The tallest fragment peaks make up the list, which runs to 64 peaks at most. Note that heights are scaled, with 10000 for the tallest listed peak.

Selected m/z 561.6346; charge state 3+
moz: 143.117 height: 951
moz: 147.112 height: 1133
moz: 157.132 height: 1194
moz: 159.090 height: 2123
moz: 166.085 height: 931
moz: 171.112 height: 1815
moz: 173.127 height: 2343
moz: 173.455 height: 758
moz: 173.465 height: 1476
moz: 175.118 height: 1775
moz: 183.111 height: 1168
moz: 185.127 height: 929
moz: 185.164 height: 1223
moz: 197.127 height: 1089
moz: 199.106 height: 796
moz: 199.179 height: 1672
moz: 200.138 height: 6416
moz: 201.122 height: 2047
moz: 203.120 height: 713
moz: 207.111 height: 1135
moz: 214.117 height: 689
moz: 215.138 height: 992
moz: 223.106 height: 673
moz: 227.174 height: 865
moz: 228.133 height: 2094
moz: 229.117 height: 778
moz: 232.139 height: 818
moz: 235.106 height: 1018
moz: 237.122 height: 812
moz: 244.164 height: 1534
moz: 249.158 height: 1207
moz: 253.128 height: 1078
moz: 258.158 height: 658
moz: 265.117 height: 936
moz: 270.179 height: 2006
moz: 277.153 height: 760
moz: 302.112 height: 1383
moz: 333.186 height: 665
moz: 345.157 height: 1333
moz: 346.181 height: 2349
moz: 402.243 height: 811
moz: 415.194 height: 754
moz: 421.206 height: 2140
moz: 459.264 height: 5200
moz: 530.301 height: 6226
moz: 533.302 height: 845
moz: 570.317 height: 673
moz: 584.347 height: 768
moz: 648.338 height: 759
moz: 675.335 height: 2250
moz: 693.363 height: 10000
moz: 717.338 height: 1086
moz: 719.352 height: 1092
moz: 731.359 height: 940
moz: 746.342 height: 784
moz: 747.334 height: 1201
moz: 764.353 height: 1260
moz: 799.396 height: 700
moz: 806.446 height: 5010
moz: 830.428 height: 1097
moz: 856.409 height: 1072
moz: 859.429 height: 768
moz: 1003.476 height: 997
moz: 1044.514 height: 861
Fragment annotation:
| m/z | ion |
|---|---|
| 175.12 | y1 |
| 232.14 | y2 |
| 237.12 | a2 |
| 265.12 | b2 |
| 346.18 | y3 |
| 459.26 | y4 |
| 530.30 | y5 |
| 693.36 | y6 |
| 746.34 | b7-18 |
| 764.35 | b7 |
| 806.45 | y7 |
| 859.43 | b8-18 |
Likeliest peptide: YTLNANSIIYALNGR - very high
Modifications: none
Monoisotopic mass: 1681.8788 Da
Explained intensity: 35%
Measured neutral mass: 1681.882 Da
Specificity: one end was not made by the enzyme

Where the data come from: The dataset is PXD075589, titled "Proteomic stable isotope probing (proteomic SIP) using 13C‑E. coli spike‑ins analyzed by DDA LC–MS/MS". Proteolysis was carried out with trypsin. Mass spectrometer: Orbitrap Fusion. Fragmentation method: HCD.